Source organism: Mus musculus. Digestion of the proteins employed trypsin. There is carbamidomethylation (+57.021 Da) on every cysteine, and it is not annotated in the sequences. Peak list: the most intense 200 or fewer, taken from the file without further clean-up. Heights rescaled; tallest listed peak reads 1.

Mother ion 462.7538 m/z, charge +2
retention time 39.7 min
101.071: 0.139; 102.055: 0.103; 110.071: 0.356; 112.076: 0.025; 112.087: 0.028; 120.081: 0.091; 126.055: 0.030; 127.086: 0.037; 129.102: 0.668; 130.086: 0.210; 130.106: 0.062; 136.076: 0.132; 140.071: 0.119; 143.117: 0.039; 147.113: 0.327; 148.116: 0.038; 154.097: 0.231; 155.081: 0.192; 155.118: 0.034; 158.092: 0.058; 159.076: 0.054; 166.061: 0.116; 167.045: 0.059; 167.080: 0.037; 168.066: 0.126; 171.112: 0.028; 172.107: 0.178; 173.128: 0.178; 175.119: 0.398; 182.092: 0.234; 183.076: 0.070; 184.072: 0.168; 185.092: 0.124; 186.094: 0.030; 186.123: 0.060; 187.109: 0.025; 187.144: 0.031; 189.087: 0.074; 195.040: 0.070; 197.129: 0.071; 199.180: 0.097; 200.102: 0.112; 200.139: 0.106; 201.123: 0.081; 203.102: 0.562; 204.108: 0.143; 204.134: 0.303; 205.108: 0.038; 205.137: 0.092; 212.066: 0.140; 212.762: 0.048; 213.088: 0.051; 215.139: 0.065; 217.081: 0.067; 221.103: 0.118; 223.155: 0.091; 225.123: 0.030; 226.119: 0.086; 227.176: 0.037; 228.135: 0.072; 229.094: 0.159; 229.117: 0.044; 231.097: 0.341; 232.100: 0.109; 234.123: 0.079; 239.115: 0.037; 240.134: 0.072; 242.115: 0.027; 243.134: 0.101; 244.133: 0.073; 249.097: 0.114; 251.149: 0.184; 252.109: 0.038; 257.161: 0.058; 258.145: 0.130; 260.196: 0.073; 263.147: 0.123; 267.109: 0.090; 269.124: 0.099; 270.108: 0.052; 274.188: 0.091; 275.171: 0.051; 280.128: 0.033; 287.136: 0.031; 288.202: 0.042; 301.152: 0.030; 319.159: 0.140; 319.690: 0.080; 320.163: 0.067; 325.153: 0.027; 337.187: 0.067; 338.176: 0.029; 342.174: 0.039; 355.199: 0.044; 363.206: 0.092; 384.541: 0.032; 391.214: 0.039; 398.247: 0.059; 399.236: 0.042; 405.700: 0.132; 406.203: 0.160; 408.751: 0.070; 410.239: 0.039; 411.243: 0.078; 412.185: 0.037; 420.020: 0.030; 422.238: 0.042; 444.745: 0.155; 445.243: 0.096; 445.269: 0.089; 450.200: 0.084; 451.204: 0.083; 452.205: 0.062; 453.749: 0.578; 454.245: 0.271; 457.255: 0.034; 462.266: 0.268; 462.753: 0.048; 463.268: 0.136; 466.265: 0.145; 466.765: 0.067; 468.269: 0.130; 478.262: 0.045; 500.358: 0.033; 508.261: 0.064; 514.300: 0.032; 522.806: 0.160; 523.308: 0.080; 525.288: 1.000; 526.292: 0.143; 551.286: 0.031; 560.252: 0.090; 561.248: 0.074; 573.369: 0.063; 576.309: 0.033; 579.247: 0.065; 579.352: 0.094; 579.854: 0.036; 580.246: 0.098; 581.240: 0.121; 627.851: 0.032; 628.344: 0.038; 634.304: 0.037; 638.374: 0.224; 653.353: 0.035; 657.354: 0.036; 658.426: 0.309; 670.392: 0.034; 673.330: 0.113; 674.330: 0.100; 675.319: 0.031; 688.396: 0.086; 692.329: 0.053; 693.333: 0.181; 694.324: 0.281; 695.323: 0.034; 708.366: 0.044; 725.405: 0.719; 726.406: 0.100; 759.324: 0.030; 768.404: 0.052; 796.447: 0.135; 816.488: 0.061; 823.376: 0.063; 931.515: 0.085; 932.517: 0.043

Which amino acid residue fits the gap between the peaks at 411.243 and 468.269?
The separation is 57.026, consistent with glycine (G) at residue mass 57.021.

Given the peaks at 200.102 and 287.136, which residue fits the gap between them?
The gap equals 87.034 and corresponds to serine (S), which has a residue mass of 87.032.

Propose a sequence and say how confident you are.
QASLGGHVR
Probability: 99%
Alternative assignments: none

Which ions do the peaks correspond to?
| m/z | ion |
|---|---|
| 175.119 | y1 +R |
| 274.188 | y2 +V |
| 411.243 | y3 +H |
| 468.269 | y4 +G |
| 525.288 | y5 +G |
| 263.147 | y5++ |
| 638.374 | y6 +L |
| 319.690 | y6++ |
| 725.405 | y7 +S |
| 363.206 | y7++ |
| 796.447 | y8 +A |
| 200.102 | b2 +QA |
| 287.136 | b3 +S |
| 158.092 | y1-NH3 |
| 257.161 | y2-NH3 |
| 508.261 | y5-NH3 |
| 182.092 | b2-H2O |
| 183.076 | b2-NH3 |
| 269.124 | b3-H2O |
| 270.108 | b3-NH3 |
| 101.071 | a1 |
| 172.107 | a2 |
| 453.749 | precursor-H2O++ |
| 454.245 | precursor-NH3++ |
| 462.753 | precursor++ |
| 228.135 | internal-LGG |
| 240.134 | internal-SLG-H2O |
| 252.109 | internal-GGH |
| 258.145 | internal-SLG |
| 110.071 | Imm-H |
| 112.087 | Imm-R-NH3 |
| 526.292 | y5 iso1 |
| 726.406 | y7 iso1 |

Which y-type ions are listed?
y1, y2, y3, y4, y5, y6, y7 and y8.